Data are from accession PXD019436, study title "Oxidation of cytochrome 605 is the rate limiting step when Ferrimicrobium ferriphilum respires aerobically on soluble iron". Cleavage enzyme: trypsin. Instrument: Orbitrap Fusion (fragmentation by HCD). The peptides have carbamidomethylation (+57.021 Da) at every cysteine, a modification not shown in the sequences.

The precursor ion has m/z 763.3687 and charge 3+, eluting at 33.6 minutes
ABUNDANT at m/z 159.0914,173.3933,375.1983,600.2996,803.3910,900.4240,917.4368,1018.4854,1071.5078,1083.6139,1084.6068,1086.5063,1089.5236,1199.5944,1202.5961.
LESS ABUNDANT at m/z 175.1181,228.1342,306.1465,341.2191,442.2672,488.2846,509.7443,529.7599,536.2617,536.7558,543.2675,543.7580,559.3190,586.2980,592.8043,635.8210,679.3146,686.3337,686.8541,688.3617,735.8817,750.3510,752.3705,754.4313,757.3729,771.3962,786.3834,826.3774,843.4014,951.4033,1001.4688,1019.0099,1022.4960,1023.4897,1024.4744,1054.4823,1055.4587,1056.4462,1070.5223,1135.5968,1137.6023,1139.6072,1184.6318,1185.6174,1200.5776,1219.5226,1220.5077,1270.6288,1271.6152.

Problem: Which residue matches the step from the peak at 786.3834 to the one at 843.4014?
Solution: The distance between the peaks is 57.0180, which fits the residue mass of glycine (G), 57.0215.

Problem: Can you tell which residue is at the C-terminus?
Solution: R, that is, arginine.

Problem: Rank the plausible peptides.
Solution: KDPM[+15.9949]ANIGGWLATNDEALAER
Estimated confidence: 99%

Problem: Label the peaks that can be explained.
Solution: y1 175.1181, y3 375.1983, y4 488.2846, y5 559.3190, y6 688.3617, y7 803.3910, y8 917.4368, y9 1018.4854, y9^2 509.7443, y10 1089.5236, y11 1202.5961, b7 786.3834, b8 843.4014, b9 900.4240, b10 1086.5063, b10^2 543.7580, b11 1199.5944, b11^2 600.2996, b12 1270.6288, b12^2 635.8210, b13^2 686.3337, y9-NH3 1001.4688, y10-H2O 1071.5078, y10-H2O^2 536.2617, y10-NH3^2 536.7558, y11-H2O^2 592.8043, b8-NH3 826.3774, b11-CH4SO 1135.5968, prec-H2O^3 757.3729, int(NI) 228.1342, W immonium 159.0914

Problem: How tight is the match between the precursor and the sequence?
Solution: Calculated m/z: 763.3707; error: -2.6 ppm.

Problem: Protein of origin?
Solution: Tyrosine phenol-lyase (tpl, A0A0D8FQH8), residues 258 to 278.